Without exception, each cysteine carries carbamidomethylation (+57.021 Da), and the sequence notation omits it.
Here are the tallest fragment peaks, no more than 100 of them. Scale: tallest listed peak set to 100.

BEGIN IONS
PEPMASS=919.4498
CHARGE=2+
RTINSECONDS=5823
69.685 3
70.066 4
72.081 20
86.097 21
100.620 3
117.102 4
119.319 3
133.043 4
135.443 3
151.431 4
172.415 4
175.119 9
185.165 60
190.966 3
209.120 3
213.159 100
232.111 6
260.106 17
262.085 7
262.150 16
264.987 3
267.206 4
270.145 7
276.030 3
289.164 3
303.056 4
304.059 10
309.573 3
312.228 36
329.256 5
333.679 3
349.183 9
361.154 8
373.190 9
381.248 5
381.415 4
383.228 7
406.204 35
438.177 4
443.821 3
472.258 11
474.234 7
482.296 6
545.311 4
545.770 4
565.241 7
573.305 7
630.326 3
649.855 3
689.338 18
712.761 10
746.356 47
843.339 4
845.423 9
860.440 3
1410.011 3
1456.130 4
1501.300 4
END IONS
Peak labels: 213.159 b2; 185.165 a2; 746.356 y7; 312.228 b3; 406.204 y4; 86.097 imm(L/I); 72.081 imm(V); 689.338 y6; 260.106 VC internal; 262.150 y2; 472.258 b4; 845.423 y8; 349.183 y3; 175.119 y1; 373.190 IVC internal; 361.154 VCT internal; 573.305 b5; 262.085 CT internal; 474.234 IVCT internal; 232.111 VC-CO internal; 70.066 imm(P); 133.043 imm(C(cam)); 545.311 a5; 630.326 b6
Putative IDs:
- VIVCTGFSEVGPWGSSR, secure, 99%
Mass error: +1.2 ppm; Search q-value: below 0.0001; Source protein: Fatty acid synthase subunit alpha, fungi type (CNAG_02100, J9VSX5); Residues: 586-602; Species: Cryptococcus neoformans; Observed mass: 1836.885 Da

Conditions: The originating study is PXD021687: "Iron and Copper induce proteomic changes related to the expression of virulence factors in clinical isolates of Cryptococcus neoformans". Biological source: Cryptococcus neoformans VNI. Experimental condition: strain: clinical isolate 2807 (VNI); material: cytoplasmic protein extract of yeast cells; medium: minimal medium. Digestion was done with trypsin. Spectra from Q Exactive HF.